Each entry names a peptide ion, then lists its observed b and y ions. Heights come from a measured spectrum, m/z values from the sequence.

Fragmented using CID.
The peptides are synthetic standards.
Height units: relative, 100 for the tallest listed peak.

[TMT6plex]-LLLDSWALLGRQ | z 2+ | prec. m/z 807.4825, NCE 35
343.254  16.7 [b1]
360.199  4.2 [y3]
456.338  22.9 [b2]
473.283  6.2 [y4]
523.275  4.2 [y9++]
569.422  10.4 [b3]
586.367  8.3 [y5]
636.359  4.2 [y11++]
657.404  16.7 [y6]
684.449  100.0 [b4]
734.448  52.1 [b11++]
771.481  22.9 [b5]
843.484  6.2 [y7]
930.516  75.0 [y8]
957.561  10.4 [b6]
1028.598  14.6 [b7]
1045.542  16.7 [y9]
1141.682  12.5 [b8]
1158.627  14.6 [y10]
1254.766  8.3 [b9]
1271.711  18.8 [y11]
1311.787  2.1 [b10]

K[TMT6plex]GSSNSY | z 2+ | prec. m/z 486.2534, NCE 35
182.081  4.0 [y1]
269.113  7.0 [y2]
352.200  3.0 [b5++]
383.156  4.0 [y3]
395.716  24.0 [b6++]
415.287  8.0 [b2]
470.188  100.0 [y4]
502.319  2.0 [b3]
557.220  2.0 [y5]
589.351  2.0 [b4]
703.394  9.0 [b5]
790.426  4.0 [b6]

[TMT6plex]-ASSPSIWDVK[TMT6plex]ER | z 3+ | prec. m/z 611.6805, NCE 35
175.119  5.9 [y1]
301.207  7.1 [b1]
304.162  1.2 [y2]
331.213  5.9 [y3++]
380.748  100.0 [y4++]
388.239  5.9 [b2]
438.261  7.1 [y5++]
475.271  11.8 [b3]
531.301  8.2 [y6++]
572.324  4.7 [b4]
587.843  5.9 [y7++]
631.359  4.7 [y8++]
659.356  18.8 [b5]
661.419  4.7 [y3]
679.885  18.8 [y9++]
723.401  10.6 [y10++]
760.488  10.6 [y4]
765.440  16.5 [b10++]
766.917  20.0 [y11++]
772.440  29.4 [b6]
829.961  63.5 [b11++]
875.515  9.4 [y5]
958.520  3.5 [b7]
1061.594  5.9 [y6]
1073.547  31.8 [b8]
1172.615  2.4 [b9]
1358.763  2.4 [y9]

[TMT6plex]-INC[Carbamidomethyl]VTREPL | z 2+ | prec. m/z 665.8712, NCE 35
229.155  15.1 [y2]
343.254  20.9 [b1]
358.197  2.3 [y3]
457.297  9.3 [b2]
487.276  58.2 [b6++]
514.298  4.7 [y4]
551.797  100.0 [b7++]
600.324  39.5 [b8++]
615.346  23.3 [y5]
617.328  18.6 [b3]
714.414  9.3 [y6]
716.396  15.1 [b4]
817.444  12.8 [b5]
874.445  8.1 [y7]
973.545  4.7 [b6]
988.488  44.2 [y8]
1102.588  12.8 [b7]

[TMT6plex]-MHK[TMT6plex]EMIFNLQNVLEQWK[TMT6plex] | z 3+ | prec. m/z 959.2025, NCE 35
361.211  3.4 [b1]
376.276  40.2 [y1]
428.267  3.4 [b3++]
492.789  8.0 [b4++]
498.270  4.6 [b2]
516.308  2.3 [y6++]
558.309  23.0 [b5++]
562.355  50.6 [y2]
573.329  2.3 [y7++]
614.851  33.3 [b6++]
637.359  3.4 [y8++]
688.385  34.5 [b7++]
690.414  33.3 [y3]
693.901  4.6 [y9++]
745.407  83.9 [b8++]
801.949  46.0 [b9++]
819.456  46.0 [y4]
824.456  17.2 [y11++]
855.528  5.7 [b3]
865.978  58.6 [b10++]
880.998  3.4 [y12++]
922.999  100.0 [b11++]
932.540  87.4 [y5]
946.519  3.4 [y13++]
972.534  79.3 [b12++]
984.570  5.7 [b4]
1011.040  3.4 [y14++]
1029.076  57.5 [b13++]
1031.609  19.5 [y6]
1093.597  32.2 [b14++]
1115.611  2.3 [b5]
1145.652  37.9 [y7]
1157.626  70.1 [b15++]
1189.669  10.3 [y15++]
1228.695  20.7 [b6]
1250.666  47.1 [b16++]
1258.198  12.6 [y16++]
1273.710  24.1 [y8]
1375.763  9.2 [b7]
1386.794  9.2 [y9]
1489.806  8.0 [b8]
1500.837  8.0 [y10]
1602.890  2.3 [b9]
1647.906  5.7 [y11]
1730.949  1.1 [b10]
1760.990  12.6 [y12]

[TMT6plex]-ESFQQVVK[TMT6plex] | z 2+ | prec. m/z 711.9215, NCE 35
359.213  44.0 [b1]
376.276  100.0 [y1]
446.245  25.0 [b2]
475.344  79.0 [y2]
489.303  3.0 [y6++]
574.413  50.0 [y3]
593.313  30.0 [b3]
702.471  90.0 [y4]
721.372  40.0 [b4]
830.530  29.0 [y5]
849.430  73.0 [b5]
948.499  83.0 [b6]
977.598  34.0 [y6]
1047.567  94.0 [b7]
1064.630  78.0 [y7]

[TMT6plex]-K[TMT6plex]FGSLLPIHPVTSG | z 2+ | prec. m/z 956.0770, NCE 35
460.240  18.0 [y5]
460.764  3.0 [y9++]
560.822  1.0 [y11++]
587.428  9.0 [b1]
597.299  8.0 [y6]
601.389  28.0 [b7++]
657.931  42.0 [b8++]
710.383  1.0 [y7]
726.461  64.0 [b9++]
734.497  5.0 [b2]
774.987  7.0 [b10++]
791.518  4.0 [b3]
807.436  29.0 [y8]
824.521  43.0 [b11++]
875.045  9.0 [b12++]
878.550  10.0 [b4]
918.561  22.0 [b13++]
920.520  6.0 [y9]
991.634  25.0 [b5]
1033.604  1.0 [y10]
1104.718  100.0 [b6]
1120.636  1.0 [y11]
1177.658  2.0 [y12]
1201.771  4.0 [b7]
1314.855  53.0 [b8]
1324.726  4.0 [y13]
1451.914  46.0 [b9]

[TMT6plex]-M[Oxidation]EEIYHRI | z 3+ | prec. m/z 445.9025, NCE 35
213.135  3.0 [y3++]
288.203  2.0 [y2]
294.666  8.0 [y4++]
351.208  8.0 [y5++]
377.206  2.0 [b1]
415.730  6.0 [y6++]
425.262  100.0 [y3]
506.248  7.0 [b2]
524.752  1.0 [b6++]
588.325  24.0 [y4]
602.803  2.0 [b7++]
635.291  15.0 [b3]
701.409  3.0 [y5]
748.375  8.0 [b4]

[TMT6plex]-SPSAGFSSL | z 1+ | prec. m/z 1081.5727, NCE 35
317.202  9.0 [b1]
414.255  4.0 [b2]
501.287  19.0 [b3]
510.256  1.0 [y5]
572.324  27.0 [b4]
581.293  4.0 [y6]
629.346  35.0 [b5]
668.325  1.0 [y7]
765.378  100.0 [y8]
776.414  71.0 [b6]
863.446  58.0 [b7]
950.478  51.0 [b8]